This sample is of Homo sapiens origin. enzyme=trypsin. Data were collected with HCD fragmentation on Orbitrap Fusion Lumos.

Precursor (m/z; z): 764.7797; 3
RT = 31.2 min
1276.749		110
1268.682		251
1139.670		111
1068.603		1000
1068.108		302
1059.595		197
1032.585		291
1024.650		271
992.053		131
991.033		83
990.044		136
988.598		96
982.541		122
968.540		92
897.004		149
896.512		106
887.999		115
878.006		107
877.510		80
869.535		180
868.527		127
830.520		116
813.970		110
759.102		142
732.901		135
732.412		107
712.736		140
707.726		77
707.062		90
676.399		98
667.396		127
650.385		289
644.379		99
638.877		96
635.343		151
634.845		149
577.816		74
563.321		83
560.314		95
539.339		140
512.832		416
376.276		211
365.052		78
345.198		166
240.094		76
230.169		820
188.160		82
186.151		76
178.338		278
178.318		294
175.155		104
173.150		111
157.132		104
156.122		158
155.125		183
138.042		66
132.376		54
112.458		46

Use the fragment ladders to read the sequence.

The precursor is at m/z 764.7797, its charge is 3+, and its neutral mass is 2291.317 Da.

For the y series, read from the C-terminus and start from water plus a proton (19.018):
y1 376.276: +357.258 = K(+229.16)
y2 539.339: +163.063 = Y
y3 667.396: +128.057 = Q
y4 1024.650: +357.254 = K(+229.16)
y5 1139.670: +115.020 = D
y6 1276.749: +137.079 = H
Remainder from the last y ion to MH+: 1015.58 = an open gap

The b series is read from the N-terminus and starts from a proton (1.007):
b1 345.198: +344.191 = D with the terminal +229.16
b3 830.520: +485.322 = a mass that would fit K(+229.16) + Q
b 1268.682: +438.162 = an open gap

Between the cleavages of b 830.520 and y 1276.749, by the precursor mass: 186.06 = W

These singly charged ions give only part of the sequence: [TMT6plex]-D<485.322>WHDK[TMT6plex]QYK[TMT6plex].

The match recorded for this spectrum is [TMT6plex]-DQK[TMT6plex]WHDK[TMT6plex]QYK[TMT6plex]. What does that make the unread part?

Gap 485.322 -> QK[TMT6plex] (485.316)
The peptide's calculated mass is 2291.320 Da.

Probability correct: 99%
Labelled peaks: [(230.169, "cleaved tag"), (345.198, "b1"), (376.276, "y1"), (512.832, "y4^2"), (539.339, "y2"), (634.845, "b6^2"), (635.343, "b6^2 M+1"), (638.877, "y6^2"), (667.396, "y3"), (759.102, "parent-NH3^3"), (830.520, "b3"), (877.510, "b8^2"), (878.006, "b8^2 M+1"), (1024.650, "y4"), (1139.670, "y5"), (1268.682, "b6"), (1276.749, "y6")]